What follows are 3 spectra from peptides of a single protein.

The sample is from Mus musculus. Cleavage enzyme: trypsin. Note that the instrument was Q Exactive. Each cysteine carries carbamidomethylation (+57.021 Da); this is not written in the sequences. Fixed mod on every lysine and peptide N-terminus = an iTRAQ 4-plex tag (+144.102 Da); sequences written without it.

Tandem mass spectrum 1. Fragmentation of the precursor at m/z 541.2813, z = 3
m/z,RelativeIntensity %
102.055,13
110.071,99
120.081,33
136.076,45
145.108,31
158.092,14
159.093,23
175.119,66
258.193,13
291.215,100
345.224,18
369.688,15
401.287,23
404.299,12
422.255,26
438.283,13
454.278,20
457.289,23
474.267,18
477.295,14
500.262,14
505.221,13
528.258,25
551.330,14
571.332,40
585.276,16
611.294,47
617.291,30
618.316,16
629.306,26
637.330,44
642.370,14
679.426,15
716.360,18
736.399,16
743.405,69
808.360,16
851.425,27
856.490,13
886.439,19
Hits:
1. LAQNAEDVYEAVR | 0.99
Explained peaks: 102.055 [E immonium], 136.076 [Y immonium], 145.108 [intact tag], 158.092 [y(1)-NH3], 175.119 [y(1)], 258.193 [b(1)], 345.224 [y(3)], 457.289 [b(3)], 474.267 [y(4)], 571.332 [b(4)], 637.330 [y(5)], 642.370 [b(5)], 736.399 [y(6)], 851.425 [y(7)], 886.439 [b(7)]

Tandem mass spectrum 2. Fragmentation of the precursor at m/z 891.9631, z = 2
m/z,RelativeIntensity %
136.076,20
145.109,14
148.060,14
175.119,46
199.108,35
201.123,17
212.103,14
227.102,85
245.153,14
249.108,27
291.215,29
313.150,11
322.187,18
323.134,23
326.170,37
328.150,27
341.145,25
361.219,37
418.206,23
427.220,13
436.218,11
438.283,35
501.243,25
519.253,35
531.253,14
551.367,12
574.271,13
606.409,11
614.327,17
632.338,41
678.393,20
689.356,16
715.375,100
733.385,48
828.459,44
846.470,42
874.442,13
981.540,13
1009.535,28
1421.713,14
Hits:
1. GSETLTLYVTPEVTE | 0.99
Explained peaks: 136.076 [Y immonium], 145.109 [intact tag], 148.060 [y(1)], 199.108 [int. TP], 201.123 [int. VT], 227.102 [int. PE], 249.108 [y(2)], 326.170 [int. PEV], 328.150 [int. TPE], 418.206 [b(3)], 427.220 [int. VTPE], 501.243 [b(4)-H2O], 519.253 [b(4)], 574.271 [y(5)], 614.327 [b(5)-H2O], 632.338 [b(5)], 715.375 [b(6)-H2O], 733.385 [b(6)], 828.459 [b(7)-H2O], 846.470 [b(7)], 981.540 [a(8)], 1009.535 [b(8)]

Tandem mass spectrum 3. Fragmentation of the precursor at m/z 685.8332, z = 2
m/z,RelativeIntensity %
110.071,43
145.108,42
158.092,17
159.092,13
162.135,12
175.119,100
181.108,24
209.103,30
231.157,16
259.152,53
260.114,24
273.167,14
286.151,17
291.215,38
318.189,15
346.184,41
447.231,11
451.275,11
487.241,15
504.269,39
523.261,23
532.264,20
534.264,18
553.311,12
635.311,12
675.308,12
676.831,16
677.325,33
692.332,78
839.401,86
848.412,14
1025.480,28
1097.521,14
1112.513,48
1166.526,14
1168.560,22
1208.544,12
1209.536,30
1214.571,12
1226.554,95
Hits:
1. NSWFGTSGSQR | 0.99
Explained peaks: 145.108 [intact tag], 158.092 [y(1)-NH3], 159.092 [W immonium], 175.119 [y(1)], 231.157 [a(1)], 259.152 [b(1)], 286.151 [y(2)-NH3], 318.189 [a(2)], 346.184 [b(2)], 447.231 [y(4)], 504.269 [a(3)], 532.264 [b(3)], 534.264 [y(5)], 635.311 [y(6)], 675.308 [y(7)-NH3], 676.831 [parent-H2O++], 677.325 [parent-NH3++], 692.332 [y(7)], 839.401 [y(8)], 1025.480 [y(9)], 1112.513 [y(10)]

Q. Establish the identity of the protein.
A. Serine protease HTRA2, mitochondrial (Htra2, Q9JIY5).

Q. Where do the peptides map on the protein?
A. NSWFGTSGSQR (349-359), LAQNAEDVYEAVR (420-432), GSETLTLYVTPEVTE (444-458).

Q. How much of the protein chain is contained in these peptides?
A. In residues: 39 of 458, or 9%.